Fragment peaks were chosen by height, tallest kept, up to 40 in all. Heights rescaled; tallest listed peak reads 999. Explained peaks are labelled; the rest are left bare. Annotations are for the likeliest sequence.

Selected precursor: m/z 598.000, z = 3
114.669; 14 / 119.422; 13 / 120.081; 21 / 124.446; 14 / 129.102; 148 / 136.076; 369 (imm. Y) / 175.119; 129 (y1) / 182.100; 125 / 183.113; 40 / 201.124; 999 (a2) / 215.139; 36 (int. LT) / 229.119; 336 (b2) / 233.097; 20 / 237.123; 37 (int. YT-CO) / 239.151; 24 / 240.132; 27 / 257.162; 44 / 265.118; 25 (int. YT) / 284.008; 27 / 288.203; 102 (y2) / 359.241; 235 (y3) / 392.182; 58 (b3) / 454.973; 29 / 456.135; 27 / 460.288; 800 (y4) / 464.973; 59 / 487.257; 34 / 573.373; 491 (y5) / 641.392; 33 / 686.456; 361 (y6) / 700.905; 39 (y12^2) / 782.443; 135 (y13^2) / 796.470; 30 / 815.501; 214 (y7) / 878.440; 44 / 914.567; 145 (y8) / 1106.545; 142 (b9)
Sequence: DLYTQQ[+0.9840]KVEILTALR
P(correct): 0.55
Also possible: DLYTQ[+0.9840]QKVEILTALR - 0.45

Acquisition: Organism(s): Homo sapiens. The digestion used trypsin. Fragmentation method: HCD.